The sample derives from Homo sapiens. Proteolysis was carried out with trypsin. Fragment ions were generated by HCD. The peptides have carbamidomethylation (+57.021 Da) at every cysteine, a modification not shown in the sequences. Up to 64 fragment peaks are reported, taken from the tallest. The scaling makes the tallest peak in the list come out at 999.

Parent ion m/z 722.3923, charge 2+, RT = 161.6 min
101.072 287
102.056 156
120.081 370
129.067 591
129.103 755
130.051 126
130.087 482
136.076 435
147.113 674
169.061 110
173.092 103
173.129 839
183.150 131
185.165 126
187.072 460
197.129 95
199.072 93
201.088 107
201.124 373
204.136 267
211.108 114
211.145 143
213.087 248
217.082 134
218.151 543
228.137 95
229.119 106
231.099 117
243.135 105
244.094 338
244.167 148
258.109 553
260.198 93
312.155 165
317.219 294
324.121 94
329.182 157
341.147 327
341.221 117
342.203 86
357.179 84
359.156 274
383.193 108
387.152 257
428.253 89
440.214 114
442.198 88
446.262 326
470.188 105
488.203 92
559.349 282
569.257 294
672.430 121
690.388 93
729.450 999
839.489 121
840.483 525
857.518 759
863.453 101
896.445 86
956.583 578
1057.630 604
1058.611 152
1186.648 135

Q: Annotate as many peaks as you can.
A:
y1 147.113
y2 218.151
y3 317.219
y4 446.262
y5 559.349
y6 672.430
y7 729.450
y8 857.518
y9 956.583
y10 1057.630
b2 187.072
b3 258.109
b4 387.152
b5 488.203
y1-H2O 129.103
y1-NH3 130.087
y2-NH3 201.124
y4-H2O 428.253
y8-NH3 840.483
b2-H2O 169.061
b5-H2O 470.188
b6-H2O 569.257
a1 102.056
a4 359.156
GA internal 129.067
AE-CO internal 173.092
AE internal 201.088
EV-H2O internal 211.108
ET-H2O internal 213.087
VQ internal 228.137
EV internal 229.119
ET internal 231.099
LE internal 243.135
TVQ internal 329.182
LEV internal 342.203
Q immonium 101.072

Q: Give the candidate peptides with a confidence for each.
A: {"Q[Deamidated]GAETVQGLLEVAK": "99%"}

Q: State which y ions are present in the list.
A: y1, y2, y3, y4, y5, y6, y7, y8, y9 and y10.

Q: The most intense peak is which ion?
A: The m/z 729.450 peak is y7, meaning the last 7 residues (GLLEVAK), charge 1+.